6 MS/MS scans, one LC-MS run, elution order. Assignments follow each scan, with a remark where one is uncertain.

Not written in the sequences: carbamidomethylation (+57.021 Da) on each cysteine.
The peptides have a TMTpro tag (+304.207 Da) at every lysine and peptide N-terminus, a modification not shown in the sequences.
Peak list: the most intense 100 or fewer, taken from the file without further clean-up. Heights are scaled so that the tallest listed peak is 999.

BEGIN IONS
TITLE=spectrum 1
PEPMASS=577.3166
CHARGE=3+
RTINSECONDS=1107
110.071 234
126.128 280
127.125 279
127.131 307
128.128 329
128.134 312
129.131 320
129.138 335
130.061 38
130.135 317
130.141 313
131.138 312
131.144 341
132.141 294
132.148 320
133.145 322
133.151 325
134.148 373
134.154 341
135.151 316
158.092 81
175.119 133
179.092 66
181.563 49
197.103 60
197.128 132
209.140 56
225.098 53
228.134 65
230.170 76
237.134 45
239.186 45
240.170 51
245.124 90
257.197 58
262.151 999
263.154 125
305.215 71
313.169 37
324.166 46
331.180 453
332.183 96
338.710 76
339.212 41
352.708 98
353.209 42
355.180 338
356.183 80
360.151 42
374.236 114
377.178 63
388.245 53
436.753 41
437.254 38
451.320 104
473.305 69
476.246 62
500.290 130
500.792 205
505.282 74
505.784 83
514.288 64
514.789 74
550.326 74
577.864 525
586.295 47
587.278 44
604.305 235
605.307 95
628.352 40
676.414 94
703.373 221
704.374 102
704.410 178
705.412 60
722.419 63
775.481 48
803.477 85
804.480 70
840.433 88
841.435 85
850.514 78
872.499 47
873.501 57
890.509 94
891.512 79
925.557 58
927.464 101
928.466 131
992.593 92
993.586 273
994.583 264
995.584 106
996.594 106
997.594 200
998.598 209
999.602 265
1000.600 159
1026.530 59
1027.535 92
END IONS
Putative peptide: unidentified

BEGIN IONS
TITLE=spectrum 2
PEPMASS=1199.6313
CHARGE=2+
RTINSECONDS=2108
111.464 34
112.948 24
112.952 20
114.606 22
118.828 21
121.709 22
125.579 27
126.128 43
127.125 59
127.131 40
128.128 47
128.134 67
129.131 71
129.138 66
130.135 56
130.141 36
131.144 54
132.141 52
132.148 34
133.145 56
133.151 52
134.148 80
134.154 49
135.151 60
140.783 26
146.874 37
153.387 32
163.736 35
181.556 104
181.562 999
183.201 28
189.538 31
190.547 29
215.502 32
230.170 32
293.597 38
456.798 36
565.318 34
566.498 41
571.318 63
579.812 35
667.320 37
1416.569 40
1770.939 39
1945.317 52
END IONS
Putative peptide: unidentified

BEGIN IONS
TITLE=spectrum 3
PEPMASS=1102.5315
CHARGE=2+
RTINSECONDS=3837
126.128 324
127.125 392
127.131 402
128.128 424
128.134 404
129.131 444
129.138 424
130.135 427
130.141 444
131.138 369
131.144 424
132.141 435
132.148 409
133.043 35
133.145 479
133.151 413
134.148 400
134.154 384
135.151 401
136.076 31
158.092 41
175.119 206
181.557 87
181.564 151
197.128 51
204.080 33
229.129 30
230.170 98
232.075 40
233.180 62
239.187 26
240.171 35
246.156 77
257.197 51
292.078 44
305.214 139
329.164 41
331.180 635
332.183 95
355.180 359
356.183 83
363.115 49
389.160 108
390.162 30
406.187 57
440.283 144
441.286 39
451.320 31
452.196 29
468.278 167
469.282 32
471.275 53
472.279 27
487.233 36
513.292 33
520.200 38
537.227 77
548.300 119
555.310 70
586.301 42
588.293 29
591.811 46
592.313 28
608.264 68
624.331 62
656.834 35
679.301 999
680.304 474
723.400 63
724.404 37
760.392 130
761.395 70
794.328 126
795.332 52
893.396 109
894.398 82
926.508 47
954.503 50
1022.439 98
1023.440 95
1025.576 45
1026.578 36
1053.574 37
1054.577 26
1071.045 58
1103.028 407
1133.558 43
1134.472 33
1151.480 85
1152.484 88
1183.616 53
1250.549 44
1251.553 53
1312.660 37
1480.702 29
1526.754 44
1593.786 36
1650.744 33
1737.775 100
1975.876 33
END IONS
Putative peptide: unidentified

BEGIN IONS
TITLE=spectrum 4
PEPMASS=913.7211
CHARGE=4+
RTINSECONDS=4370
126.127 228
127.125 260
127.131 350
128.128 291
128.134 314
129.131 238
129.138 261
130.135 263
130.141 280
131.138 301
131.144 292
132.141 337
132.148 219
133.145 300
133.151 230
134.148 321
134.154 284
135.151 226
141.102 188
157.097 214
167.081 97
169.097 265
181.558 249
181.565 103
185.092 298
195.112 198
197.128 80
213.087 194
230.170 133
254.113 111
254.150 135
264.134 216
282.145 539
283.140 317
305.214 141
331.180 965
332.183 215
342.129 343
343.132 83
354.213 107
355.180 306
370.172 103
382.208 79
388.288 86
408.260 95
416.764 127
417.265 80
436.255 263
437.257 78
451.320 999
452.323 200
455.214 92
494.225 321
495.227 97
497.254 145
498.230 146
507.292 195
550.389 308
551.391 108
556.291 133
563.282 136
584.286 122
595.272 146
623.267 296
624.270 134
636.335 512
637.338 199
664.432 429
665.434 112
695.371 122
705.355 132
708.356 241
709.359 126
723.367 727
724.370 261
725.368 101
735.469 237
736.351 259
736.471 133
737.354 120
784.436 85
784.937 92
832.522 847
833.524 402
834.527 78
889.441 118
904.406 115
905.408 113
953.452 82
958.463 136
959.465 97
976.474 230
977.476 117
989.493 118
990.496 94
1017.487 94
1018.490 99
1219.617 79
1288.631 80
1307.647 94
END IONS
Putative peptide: not identified

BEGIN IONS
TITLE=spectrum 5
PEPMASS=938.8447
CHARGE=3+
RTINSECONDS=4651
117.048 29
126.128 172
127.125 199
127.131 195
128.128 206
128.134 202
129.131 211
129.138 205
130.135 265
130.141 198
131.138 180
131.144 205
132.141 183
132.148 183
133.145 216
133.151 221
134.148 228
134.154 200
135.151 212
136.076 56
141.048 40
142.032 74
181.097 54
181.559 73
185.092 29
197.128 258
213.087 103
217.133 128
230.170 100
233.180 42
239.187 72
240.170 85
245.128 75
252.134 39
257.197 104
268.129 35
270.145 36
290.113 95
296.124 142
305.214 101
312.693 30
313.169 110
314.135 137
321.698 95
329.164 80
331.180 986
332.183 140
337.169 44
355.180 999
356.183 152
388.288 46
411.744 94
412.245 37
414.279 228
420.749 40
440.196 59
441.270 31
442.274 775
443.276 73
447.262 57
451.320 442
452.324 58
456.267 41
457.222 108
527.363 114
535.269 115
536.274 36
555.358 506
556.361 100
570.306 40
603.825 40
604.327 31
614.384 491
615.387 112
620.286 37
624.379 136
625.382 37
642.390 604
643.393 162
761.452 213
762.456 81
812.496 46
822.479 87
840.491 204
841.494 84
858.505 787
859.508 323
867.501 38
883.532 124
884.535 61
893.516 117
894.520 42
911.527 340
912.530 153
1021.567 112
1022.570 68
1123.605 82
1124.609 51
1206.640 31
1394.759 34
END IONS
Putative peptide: not identified

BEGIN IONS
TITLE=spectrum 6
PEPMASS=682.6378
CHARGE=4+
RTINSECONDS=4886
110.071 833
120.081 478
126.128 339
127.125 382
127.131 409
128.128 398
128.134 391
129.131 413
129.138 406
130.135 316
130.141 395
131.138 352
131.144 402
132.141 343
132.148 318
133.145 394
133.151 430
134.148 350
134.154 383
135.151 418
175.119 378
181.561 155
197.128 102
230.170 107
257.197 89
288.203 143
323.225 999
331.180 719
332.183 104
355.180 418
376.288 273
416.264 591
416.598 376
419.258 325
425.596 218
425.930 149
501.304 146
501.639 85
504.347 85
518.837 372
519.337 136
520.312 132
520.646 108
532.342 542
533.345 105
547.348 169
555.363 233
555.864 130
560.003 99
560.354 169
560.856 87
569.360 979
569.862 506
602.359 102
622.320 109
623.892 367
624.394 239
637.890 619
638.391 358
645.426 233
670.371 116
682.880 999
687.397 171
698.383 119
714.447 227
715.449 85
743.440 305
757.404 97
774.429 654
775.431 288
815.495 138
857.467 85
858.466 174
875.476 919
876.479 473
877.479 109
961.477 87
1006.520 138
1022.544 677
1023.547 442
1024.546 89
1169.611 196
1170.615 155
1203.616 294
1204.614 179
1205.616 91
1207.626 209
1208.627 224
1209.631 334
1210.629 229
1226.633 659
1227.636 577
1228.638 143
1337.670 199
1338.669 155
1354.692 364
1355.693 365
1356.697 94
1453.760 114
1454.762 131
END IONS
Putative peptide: none found

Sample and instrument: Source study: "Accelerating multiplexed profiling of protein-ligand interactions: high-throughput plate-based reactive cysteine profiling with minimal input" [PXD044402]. The biological material was derived from Homo sapiens. The study develops a plate-based, low-input, 18-plex TMT reactive cysteine profiling platform and uses it to screen electrophile libraries and covalent drugs for cysteine engagement in native human cell proteomes. Compound-treated lysates are labelled with a desthiobiotin iodoacetamide probe, multiplexed with TMT, enriched on streptavidin and analysed by LC-MS/MS. Sample details: strain: HEK293T; material: cell lysate; extract: DBIA-labelled cysteine peptides, streptavidin enrichment. For digestion, trypsin was used. Fragmentation was carried out by HCD, with Orbitrap Eclipse as the instrument.